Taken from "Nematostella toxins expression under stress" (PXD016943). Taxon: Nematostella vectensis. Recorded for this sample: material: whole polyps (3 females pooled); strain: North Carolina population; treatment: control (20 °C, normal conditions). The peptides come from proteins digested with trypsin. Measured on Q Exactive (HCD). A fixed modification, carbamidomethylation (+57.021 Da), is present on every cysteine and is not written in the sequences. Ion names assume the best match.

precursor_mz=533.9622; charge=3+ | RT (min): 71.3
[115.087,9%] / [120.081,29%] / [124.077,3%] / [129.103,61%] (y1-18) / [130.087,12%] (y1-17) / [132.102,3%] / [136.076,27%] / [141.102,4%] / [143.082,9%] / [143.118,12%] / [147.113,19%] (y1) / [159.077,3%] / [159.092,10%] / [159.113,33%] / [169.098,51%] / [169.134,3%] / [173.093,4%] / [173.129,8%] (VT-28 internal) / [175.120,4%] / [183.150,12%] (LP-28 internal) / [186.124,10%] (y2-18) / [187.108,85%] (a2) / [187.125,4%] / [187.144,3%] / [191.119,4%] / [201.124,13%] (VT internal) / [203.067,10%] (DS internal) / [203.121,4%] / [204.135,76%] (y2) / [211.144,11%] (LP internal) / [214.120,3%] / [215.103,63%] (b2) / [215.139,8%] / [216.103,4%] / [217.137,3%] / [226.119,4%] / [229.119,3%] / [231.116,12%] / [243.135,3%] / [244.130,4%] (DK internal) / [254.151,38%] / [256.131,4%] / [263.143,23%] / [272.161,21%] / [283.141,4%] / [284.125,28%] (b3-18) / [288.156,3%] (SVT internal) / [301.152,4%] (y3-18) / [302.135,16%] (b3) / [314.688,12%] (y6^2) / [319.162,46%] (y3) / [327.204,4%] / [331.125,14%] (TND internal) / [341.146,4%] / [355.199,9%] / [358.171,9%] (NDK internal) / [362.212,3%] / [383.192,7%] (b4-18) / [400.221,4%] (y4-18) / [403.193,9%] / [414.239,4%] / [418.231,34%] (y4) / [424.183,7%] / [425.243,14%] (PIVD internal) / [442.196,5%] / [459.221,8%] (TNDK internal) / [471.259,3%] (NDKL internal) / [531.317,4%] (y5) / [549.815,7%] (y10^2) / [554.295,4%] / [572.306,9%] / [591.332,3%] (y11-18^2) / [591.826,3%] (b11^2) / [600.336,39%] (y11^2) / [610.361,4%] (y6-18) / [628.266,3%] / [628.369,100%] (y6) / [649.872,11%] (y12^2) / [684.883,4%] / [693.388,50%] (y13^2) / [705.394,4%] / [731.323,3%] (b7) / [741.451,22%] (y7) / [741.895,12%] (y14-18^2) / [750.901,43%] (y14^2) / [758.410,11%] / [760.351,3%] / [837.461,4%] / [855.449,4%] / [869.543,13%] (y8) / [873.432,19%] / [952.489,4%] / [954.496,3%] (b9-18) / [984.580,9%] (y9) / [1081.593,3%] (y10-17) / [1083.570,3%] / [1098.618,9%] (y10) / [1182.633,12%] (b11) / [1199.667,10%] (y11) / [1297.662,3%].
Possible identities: {"VDSVTNDKLPIVDGK": "99%"}
Modifications: none; Formula: C69H118N18O25; Theoretical neutral mass: 1598.8516 Da; Matched intensity: 67%; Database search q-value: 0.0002; From protein: Neuroglian (NEMVEDRAFT_v1g240518, A7RT95); Residues: 347-361; Organism: Nematostella vectensis; Precursor neutral mass: 1598.865 Da